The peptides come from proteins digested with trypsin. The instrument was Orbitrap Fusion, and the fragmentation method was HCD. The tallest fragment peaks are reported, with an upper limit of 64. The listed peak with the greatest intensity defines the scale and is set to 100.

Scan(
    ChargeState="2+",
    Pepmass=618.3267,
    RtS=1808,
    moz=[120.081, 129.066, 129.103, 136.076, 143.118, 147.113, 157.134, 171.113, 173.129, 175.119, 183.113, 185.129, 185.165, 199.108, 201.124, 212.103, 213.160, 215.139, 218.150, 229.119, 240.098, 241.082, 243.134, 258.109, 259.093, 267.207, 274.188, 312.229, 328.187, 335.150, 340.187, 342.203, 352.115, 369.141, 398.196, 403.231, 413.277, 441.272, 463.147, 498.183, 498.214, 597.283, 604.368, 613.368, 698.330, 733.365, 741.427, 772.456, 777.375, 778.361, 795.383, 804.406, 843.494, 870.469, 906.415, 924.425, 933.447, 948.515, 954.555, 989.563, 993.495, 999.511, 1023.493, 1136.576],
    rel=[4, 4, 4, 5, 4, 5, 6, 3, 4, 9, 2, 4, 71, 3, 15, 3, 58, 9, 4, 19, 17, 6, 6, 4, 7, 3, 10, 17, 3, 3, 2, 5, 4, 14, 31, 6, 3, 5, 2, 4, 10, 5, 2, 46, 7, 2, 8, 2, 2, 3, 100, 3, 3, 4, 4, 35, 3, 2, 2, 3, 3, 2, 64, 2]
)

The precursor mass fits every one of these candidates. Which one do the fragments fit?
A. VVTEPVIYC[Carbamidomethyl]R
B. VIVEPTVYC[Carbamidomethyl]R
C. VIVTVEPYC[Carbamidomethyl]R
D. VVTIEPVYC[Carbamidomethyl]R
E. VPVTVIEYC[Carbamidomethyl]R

Candidate B. Matched ions (b and y): 4 for A, 13 for B, 9 for C, 6 for D and 4 for E.

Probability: 0.99
Fragment assignments: 136.076: Imm-Y, 171.113: int(PT-CO), 173.129: int(TV-CO), 175.119: y1, 183.113: int(TV-H2O), 185.165: a2, 199.108: int(PT), 201.124: int(TV), 213.160: b2, 229.119: int(VE), 312.229: b3, 335.150: y2, 342.203: int(IVE), 398.196: y6²⁺, 413.277: a4, 441.272: b4, 498.214: y3, 597.283: y4, 698.330: y5, 777.375: y6-H2O, 778.361: y6-NH3, 795.383: y6, 906.415: y7-H2O, 924.425: y7, 1023.493: y8, 1136.576: y9